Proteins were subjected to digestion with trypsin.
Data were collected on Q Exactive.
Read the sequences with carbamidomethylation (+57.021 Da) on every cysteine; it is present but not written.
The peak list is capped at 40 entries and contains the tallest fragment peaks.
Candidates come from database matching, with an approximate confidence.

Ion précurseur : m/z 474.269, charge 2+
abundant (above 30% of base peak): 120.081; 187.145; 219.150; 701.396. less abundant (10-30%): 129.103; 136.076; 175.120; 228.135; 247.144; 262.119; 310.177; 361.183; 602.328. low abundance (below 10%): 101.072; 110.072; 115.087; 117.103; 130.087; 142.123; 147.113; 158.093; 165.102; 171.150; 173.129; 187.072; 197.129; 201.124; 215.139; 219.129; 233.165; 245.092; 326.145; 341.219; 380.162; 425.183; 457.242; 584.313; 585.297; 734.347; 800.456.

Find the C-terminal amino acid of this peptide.
R, that is, arginine.

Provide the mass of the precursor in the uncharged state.
946.523 Da, obtained as 2 × (m/z − 1.00728).

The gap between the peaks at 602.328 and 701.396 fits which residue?
Spacing 99.068 -> valine (V), residue mass 99.068.

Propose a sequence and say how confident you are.
FVVQLGER, probability 99%

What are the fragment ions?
{"101.072": "Imm-Q", "120.081": "Imm-F", "158.093": "y1-NH3", "175.120": "y1", "187.072": "int. GE", "219.150": "a2", "228.135": "int. VQ", "247.144": "b2", "341.219": "int. VQL", "361.183": "y3", "457.242": "b4-NH3", "584.313": "y5-H2O", "585.297": "y5-NH3", "602.328": "y5", "701.396": "y6", "800.456": "y7"}

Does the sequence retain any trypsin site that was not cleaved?
None were missed.

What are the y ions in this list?
y1, y3, y5, y6 and y7.

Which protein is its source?
26S proteasome regulatory subunit 7 homolog (rpt-1, Q7SDQ8), residues 127 to 134.